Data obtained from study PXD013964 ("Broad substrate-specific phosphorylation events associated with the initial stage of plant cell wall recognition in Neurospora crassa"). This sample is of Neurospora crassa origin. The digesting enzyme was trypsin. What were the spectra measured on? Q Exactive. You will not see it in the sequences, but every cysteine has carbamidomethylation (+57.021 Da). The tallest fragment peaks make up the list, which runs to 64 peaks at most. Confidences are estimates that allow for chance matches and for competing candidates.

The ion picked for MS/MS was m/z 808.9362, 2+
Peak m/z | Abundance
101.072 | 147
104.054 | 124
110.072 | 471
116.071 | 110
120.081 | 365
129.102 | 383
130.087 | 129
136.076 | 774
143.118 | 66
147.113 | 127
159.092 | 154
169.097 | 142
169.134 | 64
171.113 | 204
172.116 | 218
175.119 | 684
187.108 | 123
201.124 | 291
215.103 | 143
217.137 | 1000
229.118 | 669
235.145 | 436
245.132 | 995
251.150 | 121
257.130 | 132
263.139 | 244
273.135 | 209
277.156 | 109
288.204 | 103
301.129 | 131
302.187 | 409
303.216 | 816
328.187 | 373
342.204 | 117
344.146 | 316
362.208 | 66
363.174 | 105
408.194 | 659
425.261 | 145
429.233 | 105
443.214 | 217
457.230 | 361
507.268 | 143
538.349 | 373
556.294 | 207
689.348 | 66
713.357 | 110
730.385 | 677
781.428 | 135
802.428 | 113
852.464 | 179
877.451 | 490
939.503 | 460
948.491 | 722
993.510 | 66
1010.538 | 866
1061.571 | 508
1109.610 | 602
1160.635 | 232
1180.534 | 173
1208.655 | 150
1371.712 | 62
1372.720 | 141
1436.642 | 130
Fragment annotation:
  175.119 y1 +R
  303.216 y2 +K
  730.385 y6
  877.451 y7 +F
  948.491 y8 +A
  1061.571 y9 +I
  1160.635 y10 +V
  229.118 b2 +ID
  328.187 b3 +V
  457.230 b4 +E
  556.294 b5 +V
  713.357 y6-NH3
  201.124 a2
  429.233 a4
  342.204 int EVI
  344.146 int DVE
  443.214 int DVEV
  120.081 imm(F)
Match: IDVEVIAFPTNDKR, confident
Modified residues: none; Elemental formula: C72H117N19O23; Intensity explained: 38%; Bonds covered: 9 of 13; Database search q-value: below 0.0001; From protein: Carbamoyl phosphate synthase arginine-specific large chain, mitochondrial (arg-3, Q7SH52); Protein's organism: Neurospora crassa; Order taken from the database: I1-D2, P9-D12